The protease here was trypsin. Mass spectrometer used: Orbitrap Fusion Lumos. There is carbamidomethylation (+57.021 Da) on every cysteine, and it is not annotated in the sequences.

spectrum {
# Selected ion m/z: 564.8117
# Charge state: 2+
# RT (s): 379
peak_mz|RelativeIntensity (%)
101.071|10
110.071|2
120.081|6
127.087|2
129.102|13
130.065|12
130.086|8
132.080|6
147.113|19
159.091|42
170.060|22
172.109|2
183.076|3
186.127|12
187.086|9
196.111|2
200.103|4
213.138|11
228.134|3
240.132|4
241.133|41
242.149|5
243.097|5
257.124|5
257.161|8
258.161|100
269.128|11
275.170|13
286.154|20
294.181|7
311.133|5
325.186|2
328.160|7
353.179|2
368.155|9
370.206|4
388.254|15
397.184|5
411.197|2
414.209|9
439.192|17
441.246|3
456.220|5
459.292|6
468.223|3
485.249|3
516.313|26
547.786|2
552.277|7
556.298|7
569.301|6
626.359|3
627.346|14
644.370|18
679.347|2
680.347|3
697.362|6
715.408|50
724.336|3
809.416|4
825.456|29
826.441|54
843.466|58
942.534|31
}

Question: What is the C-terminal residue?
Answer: It is lysine (K).

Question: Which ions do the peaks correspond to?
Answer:
y1	147.113
y2	275.170
y3	388.254
y4	459.292
y5	516.313
y6	644.370
y7	715.408
y8	843.466
y9	942.534
b2	286.154
b3	414.209
b4	485.249
y1-H2O	129.102
y1-NH3	130.086
y2-H2O	257.161
y6-NH3	627.346
y8-NH3	826.441
b3-NH3	397.184
b4-NH3	468.223
b7-NH3	724.336
a2	258.161
precursor-NH3 2+	556.298
internal QA-CO	172.109
internal QA	200.103
internal VQ	228.134
internal LQ	242.149
internal AQG	257.124
internal QAQ	328.160
internal QGAL	370.206
imm Q	101.071
imm W	159.091

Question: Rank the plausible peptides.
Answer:
- WVQAQGALQK - 0.99

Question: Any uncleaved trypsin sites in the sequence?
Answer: There are none.

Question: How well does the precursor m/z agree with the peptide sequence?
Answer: The calculated m/z is 564.8116, so the error is +0.1 ppm.